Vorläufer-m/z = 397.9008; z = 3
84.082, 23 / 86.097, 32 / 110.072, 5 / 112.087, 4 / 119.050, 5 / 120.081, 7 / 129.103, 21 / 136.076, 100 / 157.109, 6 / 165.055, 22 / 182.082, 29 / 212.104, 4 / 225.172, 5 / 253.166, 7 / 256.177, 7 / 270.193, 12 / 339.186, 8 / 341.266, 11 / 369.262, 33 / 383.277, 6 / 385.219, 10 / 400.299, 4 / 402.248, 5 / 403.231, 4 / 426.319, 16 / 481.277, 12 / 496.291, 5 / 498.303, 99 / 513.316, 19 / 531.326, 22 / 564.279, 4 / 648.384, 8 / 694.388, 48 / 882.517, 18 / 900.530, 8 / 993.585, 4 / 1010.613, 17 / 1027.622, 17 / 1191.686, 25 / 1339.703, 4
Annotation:
182.082  y(1)
694.388  y(5)
270.193  b(2)
383.277  b(3)
498.303  b(4)
882.517  b(7)
1010.613  b(8)
564.279  y(4)-NH3
339.186  y(5)-NH3++
253.166  b(2)-NH3
481.277  b(4)-NH3
993.585  b(8)-NH3
1191.686  p
385.219  int DLR
513.316  int LRDK
84.082  K-NH3 immonium
86.097  L/I immonium
112.087  R-NH3 immonium
136.076  Y immonium
Proposed peptides:
  RLLDLRDKY [confident, 99%]
Theoretical neutral mass: 1190.6772 Da
Precursor error: +2.9 ppm
Cleavages seen: 5 of 8
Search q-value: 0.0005
Source protein: Tetratricopeptide repeat protein 27 (TTC27, Q6P3X3)
Protein positions: 654-662
Taxon: Homo sapiens

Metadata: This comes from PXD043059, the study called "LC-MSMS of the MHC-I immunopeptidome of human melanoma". The biological material was derived from Homo sapiens. Sample details: extract: MHC class I immunoprecipitated peptides. Measurement was carried out with no protease digestion. For these measurements the instrument was orbitrap.